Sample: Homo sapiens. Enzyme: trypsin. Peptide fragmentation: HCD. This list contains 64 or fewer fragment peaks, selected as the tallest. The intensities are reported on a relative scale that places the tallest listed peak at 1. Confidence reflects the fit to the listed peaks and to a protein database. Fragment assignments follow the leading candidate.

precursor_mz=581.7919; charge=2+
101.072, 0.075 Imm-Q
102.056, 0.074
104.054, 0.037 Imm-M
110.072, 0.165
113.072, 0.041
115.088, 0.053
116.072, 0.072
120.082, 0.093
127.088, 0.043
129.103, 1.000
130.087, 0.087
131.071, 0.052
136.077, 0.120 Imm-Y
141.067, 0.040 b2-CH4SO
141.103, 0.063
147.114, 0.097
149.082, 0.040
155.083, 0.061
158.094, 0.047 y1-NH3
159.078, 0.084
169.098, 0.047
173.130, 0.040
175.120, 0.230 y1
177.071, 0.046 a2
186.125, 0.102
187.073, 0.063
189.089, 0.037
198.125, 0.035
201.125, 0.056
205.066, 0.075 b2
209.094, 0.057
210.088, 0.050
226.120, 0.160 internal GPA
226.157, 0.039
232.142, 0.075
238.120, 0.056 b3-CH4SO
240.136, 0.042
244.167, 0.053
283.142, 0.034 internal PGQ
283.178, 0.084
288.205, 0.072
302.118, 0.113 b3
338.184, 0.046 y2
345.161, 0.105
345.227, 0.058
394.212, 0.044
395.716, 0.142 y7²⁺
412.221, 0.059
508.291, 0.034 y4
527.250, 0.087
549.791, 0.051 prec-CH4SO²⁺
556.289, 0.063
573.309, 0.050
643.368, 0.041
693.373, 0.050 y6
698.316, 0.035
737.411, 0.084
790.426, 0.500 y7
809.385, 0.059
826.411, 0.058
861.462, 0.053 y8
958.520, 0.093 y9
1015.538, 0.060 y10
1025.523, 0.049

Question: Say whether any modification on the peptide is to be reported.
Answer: Yes. On the peptide: oxidation on M1.

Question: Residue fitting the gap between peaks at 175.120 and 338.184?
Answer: They sit 163.064 apart, and that matches tyrosine (Y) (residue mass 163.063).

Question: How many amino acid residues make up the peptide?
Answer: It contains 11 residues.

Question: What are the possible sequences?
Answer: M[Oxidation]GPAPGQGLYR
Confidence in the match: 0.99